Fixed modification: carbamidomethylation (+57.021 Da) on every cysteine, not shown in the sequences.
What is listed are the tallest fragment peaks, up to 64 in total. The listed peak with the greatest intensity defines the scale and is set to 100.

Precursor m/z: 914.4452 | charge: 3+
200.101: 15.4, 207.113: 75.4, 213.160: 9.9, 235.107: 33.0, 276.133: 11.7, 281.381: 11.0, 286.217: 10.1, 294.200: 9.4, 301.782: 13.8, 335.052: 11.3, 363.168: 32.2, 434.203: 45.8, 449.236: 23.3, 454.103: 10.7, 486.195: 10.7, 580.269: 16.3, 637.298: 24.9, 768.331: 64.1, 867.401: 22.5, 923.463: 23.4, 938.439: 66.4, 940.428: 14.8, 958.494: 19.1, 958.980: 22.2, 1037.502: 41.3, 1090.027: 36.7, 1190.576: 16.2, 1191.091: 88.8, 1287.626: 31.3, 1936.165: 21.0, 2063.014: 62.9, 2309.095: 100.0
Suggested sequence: SFQAMDFAPRPEDVIVAVMGMTGSGK
ID confidence: good
Mods: none
Theoretical neutral mass: 2740.3023 Da
Precursor mass error: +4.2 ppm
Intensity explained: 48%
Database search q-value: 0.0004
Protein match: G domain-containing protein (SMACR_06945, A0A8S8ZGE2)
Order not shown by the fragments: S1-F2, M5-I15, T22-K26
Annotation: {"int(QA)": 200.10, "a(2)": 207.11, "int(VI)": 213.16, "b(2)": 235.11, "int(FQ)": 276.13, "b(3)": 363.17, "b(4)": 434.20, "y(5)": 449.24, "y(6)": 580.27, "y(7)": 637.30, "y(8)": 768.33, "y(9)": 867.40, "y(10)": 938.44, "y(11)": 1037.50}

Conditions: Species sampled: Sordaria macrospora. Sample conditions: strain: R19027 (wild type); genotype: wild type; genome: PRJNA391581; material: mycelium; time: 7 days; medium: BMM liquid medium; method: trypsin digestion, pH 8. Digest: trypsin.